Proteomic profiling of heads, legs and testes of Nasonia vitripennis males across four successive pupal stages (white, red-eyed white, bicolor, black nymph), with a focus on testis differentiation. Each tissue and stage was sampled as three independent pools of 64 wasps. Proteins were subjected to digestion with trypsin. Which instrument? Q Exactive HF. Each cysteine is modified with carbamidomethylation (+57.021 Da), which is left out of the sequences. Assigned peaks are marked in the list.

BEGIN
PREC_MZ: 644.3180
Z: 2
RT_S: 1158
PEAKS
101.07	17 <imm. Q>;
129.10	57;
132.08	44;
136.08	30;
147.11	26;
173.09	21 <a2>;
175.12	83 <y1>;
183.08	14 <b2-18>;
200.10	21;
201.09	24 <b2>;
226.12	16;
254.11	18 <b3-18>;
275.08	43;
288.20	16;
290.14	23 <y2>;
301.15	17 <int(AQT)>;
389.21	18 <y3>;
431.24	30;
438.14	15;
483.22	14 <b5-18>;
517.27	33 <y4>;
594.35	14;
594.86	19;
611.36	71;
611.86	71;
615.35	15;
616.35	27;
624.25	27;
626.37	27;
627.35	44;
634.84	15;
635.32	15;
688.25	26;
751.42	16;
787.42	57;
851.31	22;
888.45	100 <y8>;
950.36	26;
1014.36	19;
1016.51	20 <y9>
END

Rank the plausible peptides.
EAAQTGNVQVDR - 99%

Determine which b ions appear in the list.
b2.

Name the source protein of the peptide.
Uncharacterized protein (100113621, A0A7M6ULZ9), residues 186 to 197.